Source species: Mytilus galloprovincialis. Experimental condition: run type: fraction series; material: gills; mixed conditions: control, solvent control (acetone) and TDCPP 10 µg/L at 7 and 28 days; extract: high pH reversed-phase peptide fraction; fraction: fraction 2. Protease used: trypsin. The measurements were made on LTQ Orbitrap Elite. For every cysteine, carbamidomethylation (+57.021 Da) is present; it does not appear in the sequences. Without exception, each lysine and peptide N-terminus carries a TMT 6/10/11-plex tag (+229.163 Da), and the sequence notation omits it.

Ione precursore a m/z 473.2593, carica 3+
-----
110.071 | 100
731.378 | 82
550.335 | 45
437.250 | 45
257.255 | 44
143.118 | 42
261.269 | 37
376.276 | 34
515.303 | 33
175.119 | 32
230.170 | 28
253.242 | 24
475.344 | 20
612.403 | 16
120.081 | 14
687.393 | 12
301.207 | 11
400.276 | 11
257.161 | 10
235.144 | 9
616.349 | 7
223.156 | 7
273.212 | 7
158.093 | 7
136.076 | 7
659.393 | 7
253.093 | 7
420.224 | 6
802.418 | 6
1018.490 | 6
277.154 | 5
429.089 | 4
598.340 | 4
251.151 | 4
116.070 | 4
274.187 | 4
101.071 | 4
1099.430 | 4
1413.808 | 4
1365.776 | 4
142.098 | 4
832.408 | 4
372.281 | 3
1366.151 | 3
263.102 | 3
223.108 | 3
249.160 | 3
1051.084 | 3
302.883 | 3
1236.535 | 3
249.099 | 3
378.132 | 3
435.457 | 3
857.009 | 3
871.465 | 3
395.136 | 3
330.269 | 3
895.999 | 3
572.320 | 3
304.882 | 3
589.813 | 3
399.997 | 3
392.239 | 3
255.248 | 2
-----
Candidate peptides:
#1 AVDTDHIYVR | very strong, 99%
Elemental formula: C60[13C]4H101N16[15N]O19
Calculated mass: 1416.7564 Da
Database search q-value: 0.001
Species: Mytilus galloprovincialis
Assignments: Imm-H at 110.07; b5 at 731.38; y4 at 550.34; y3 at 437.25; b3 at 515.30; y1 at 175.12; whole tag at 230.17; y5 at 687.39; b1 at 301.21; b2 at 400.28; y2-NH3 at 257.16; b4 at 616.35; internal HI-CO at 223.16; a1 at 273.21; y1-NH3 at 158.09; Imm-Y at 136.08; internal DH at 253.09; y3-NH3 at 420.22; y6 at 802.42; y8 at 1018.49; internal IY at 277.15; b4-H2O at 598.34; internal HI at 251.15; y2 at 274.19; a2 at 372.28; internal IY-CO at 249.16